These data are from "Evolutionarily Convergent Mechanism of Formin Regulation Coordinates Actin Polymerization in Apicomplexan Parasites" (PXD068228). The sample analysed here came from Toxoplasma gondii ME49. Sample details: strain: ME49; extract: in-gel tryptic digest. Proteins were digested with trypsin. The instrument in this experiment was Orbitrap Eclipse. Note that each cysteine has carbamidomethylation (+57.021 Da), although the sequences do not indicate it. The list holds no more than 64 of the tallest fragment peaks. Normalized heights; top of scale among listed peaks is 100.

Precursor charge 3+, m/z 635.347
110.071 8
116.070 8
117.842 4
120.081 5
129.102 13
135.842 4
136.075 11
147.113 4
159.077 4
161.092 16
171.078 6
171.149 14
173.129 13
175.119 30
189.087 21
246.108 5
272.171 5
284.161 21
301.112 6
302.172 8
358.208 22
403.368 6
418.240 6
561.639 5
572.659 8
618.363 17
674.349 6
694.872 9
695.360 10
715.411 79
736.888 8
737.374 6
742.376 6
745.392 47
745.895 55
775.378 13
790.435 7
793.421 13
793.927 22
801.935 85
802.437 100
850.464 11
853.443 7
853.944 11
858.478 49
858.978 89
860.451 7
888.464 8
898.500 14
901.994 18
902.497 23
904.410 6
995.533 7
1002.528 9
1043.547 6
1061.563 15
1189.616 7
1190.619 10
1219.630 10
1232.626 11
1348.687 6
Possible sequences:
1) TSILTRPEYQPSIKDR (99%)
Formula: C83H138N24O27
Share of listed intensity explained: 76%
Backbone bonds with an ion: 12 of 15
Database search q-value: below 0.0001
From protein: Chaperonin cpn60, putative (TGME49_240600, A0A125YM67)
Protein's organism: Toxoplasma gondii
Residues the ladder does not order: P7-E8, S12-I13, K14-D15
Identified fragments: imm. Y (136.08) | a2 (161.09) | b2-18 (171.08) | y1 (175.12) | b2 (189.09) | b3-18 (284.16) | b3 (302.17) | y6(2+) (358.21) | y3 (418.24) | y5 (618.36) | y11(2+) (694.87) | y6 (715.41) | y12(2+) (745.39) | y12(2+) iso1 (745.90) | y13-17(2+) (793.42) | y13-17(2+) iso1 (793.93) | y13(2+) (801.94) | y13(2+) iso1 (802.44) | y14(2+) (858.48) | y14(2+) iso1 (858.98) | b8 (898.50) | y15(2+) (901.99) | y15(2+) iso1 (902.50) | b9-18 (1043.55) | b9 (1061.56) | b10 (1189.62) | b10 iso1 (1190.62) | y10 (1232.63)